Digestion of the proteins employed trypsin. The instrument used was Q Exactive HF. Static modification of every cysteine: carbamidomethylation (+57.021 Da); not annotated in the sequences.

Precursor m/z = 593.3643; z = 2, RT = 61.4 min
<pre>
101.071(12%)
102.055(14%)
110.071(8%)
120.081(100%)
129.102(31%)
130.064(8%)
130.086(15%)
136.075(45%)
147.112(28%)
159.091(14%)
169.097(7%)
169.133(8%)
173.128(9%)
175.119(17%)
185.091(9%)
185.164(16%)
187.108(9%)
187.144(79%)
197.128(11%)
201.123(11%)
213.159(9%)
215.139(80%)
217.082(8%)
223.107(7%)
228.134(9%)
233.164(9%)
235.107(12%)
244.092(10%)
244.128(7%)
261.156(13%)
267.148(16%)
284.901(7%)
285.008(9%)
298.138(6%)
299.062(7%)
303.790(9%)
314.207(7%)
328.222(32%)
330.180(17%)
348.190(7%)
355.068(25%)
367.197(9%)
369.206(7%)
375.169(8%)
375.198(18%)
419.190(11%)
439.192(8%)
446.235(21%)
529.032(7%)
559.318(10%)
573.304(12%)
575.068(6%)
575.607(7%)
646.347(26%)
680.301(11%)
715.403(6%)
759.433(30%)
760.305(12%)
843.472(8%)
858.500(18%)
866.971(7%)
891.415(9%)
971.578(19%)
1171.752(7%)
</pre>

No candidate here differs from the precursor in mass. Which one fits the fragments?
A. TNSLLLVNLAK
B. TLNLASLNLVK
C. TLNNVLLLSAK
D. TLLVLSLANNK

Answer: D (TLLVLSLANNK). Matching b and y ions: 1 for A, 3 for B, 3 for C and 11 for D.

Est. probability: 0.99
Fragment assignments: 215.14 = b2, 187.14 = a2, 328.22 = b3, 129.10 = y1-H2O, 759.43 = y7, 147.11 = y1, 646.35 = y6, 446.24 = y4, 971.58 = y9, 858.50 = y8, 375.20 = y3, 130.09 = y1-NH3, 261.16 = y2, 197.13 = b2-H2O, 559.32 = y5, 314.21 = LSL internal, 244.13 = y2-NH3